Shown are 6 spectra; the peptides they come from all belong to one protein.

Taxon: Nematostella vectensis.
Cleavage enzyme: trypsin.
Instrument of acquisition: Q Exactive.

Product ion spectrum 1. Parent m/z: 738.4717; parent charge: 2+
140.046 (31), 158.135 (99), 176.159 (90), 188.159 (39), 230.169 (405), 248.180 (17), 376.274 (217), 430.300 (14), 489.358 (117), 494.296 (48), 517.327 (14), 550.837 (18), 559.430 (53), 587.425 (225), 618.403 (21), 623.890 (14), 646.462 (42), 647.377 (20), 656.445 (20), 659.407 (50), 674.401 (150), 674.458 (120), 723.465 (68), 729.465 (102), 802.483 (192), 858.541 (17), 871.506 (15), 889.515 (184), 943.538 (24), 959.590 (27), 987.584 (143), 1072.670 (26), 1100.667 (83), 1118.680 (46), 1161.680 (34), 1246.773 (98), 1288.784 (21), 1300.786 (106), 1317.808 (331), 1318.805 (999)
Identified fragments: whole tag = 230.17; y1 = 376.27; y2 = 489.36; b5 2+ = 494.30; b6 2+ = 550.84; a1 = 559.43; b1 = 587.43; y3 = 618.40; a2 = 646.46; b2-H2O = 656.45; b2 = 674.46; precursor-H2O 2+ = 729.47; y5 = 802.48; b4 = 858.54; y6-H2O = 871.51; y6 = 889.52; a5 = 959.59; b5 = 987.58; a6 = 1072.67; b6 = 1100.67
Putative IDs: {"(+229.16)-K(+229.16)SPSEIK(+229.16)": "very high"}

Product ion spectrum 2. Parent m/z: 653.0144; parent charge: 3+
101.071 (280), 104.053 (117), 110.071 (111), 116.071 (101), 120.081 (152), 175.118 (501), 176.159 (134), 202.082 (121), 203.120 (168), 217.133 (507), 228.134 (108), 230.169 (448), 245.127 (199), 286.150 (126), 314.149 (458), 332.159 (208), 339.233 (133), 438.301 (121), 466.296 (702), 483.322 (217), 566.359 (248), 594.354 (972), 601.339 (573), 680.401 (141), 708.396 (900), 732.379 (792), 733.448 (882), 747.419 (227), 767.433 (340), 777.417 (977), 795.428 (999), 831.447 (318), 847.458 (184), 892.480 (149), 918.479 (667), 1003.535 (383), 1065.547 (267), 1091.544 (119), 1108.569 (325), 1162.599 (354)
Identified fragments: immonium Q = 101.07; immonium M = 104.05; immonium H = 110.07; immonium F = 120.08; y1 = 175.12; internal NS = 202.08; internal PF-CO = 217.13; internal VQ = 228.13; whole tag = 230.17; internal PF = 245.13; y2-NH3 = 286.15; internal SPF-H2O = 314.15; internal SPF = 332.16; a1 = 339.23; a2 = 438.30; b2 = 466.30; a3 = 566.36; b3 = 594.35; y5 = 601.34; a4 = 680.40; b4 = 708.40; y6 = 732.38; a5 = 767.43; b5-H2O = 777.42; b5 = 795.43; y7 = 831.45; b6 = 892.48; y8 = 918.48; y9 = 1065.55; b8-H2O = 1108.57; y10 = 1162.60
Putative IDs: {"(+229.16)-HVQNSPFSVMVQAQR": "very high"}

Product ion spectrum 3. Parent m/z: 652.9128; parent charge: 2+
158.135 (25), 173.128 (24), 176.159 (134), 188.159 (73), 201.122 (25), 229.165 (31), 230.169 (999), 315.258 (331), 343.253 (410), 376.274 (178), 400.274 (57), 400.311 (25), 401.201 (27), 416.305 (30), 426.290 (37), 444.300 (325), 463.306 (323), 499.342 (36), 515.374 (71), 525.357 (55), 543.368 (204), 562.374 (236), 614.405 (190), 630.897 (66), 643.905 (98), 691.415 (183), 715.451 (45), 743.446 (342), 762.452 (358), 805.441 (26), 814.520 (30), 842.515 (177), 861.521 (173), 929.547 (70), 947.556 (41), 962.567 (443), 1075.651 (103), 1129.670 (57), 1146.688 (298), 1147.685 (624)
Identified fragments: internal TV-CO = 173.13; internal TV = 201.12; whole tag = 230.17; a1 = 315.26; b1 = 343.25; y1 = 376.27; internal TVAE = 401.20; a2 = 416.31; b2-H2O = 426.29; b2 = 444.30; y2 = 463.31; a3 = 515.37; b3-H2O = 525.36; b3 = 543.37; y3 = 562.37; b4 = 614.41; precursor-H2O 2+ = 643.91; y4 = 691.42; a5 = 715.45; b5 = 743.45; y5 = 762.45; a6 = 814.52; b6 = 842.52; y6 = 861.52; b7 = 929.55; y7 = 962.57
Putative IDs: {"(+229.16)-ITVAEVSK(+229.16)": "very high"}

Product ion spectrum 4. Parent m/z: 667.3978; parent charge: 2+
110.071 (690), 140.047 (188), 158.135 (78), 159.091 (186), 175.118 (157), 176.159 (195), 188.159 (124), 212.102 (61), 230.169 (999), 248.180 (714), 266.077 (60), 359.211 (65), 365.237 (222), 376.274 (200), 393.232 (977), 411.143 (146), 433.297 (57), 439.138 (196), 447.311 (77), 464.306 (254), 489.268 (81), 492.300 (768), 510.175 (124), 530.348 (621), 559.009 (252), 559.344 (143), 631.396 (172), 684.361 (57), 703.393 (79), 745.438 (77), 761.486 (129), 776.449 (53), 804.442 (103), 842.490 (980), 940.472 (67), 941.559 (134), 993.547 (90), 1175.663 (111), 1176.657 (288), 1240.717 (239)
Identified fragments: internal PN = 212.10; whole tag = 230.17; a1 = 365.24; y1 = 376.27; b1 = 393.23; y2 = 433.30; a2 = 464.31; b2 = 492.30; y3 = 530.35; y4 = 631.40; b4 = 703.39; y5 = 745.44; a5 = 776.45; b5 = 804.44; y6 = 842.49; y7 = 941.56
Putative IDs: {"(+229.16)-YVPNTPGK(+229.16)": "very high"}

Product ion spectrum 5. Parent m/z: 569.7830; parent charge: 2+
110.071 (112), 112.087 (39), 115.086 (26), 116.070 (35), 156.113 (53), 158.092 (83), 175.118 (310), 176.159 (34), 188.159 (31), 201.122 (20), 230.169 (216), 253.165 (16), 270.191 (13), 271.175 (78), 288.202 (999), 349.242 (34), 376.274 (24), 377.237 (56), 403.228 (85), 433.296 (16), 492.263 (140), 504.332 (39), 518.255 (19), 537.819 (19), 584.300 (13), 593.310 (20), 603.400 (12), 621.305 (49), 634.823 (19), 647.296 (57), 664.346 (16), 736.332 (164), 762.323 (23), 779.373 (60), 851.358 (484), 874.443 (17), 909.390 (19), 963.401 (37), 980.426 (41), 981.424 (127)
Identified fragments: immonium R-NH3 = 112.09; y1-NH3 = 158.09; y1 = 175.12; whole tag = 230.17; y2-H2O = 270.19; y2-NH3 = 271.18; y2 = 288.20; a1 = 349.24; b1 = 377.24; y3 = 403.23; b2 = 492.26; y4 = 518.26; a3 = 593.31; b3 = 621.31; y5 = 647.30; b4 = 736.33; y6 = 762.32; b5 = 851.36
Putative IDs: {"(+229.16)-FDEDDLR": "very high"}

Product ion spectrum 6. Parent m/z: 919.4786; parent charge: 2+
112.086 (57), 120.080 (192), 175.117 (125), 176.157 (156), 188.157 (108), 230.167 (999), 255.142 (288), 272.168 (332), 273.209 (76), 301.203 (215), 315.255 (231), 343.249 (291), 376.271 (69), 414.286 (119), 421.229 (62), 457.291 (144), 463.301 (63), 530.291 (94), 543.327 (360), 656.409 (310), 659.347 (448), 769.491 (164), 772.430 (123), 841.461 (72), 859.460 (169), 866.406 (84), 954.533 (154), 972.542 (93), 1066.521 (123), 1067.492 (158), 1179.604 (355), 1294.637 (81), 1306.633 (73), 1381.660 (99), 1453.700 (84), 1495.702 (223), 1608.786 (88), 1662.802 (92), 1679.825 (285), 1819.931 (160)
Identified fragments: immonium R-NH3 = 112.09; immonium F = 120.08; y1 = 175.12; whole tag = 230.17; y2-NH3 = 255.14; y2 = 272.17; a1 = 315.26; b1 = 343.25; b2 = 457.29; b4 = 659.35; b5 = 772.43; b6 = 859.46; y7 = 866.41; b7-H2O = 954.53; b7 = 972.54; y9 = 1066.52; y10 = 1179.60; y11 = 1294.64; b10 = 1306.63; y12 = 1381.66; b11 = 1453.70; y13 = 1495.70
Putative IDs: {"(+229.16)-LNSDLSLSC(+57.02)SFIPR": "very high"}

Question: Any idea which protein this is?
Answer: Calponin-homology (CH) domain-containing protein (NEMVEDRAFT_v1g239614, A7RNL3).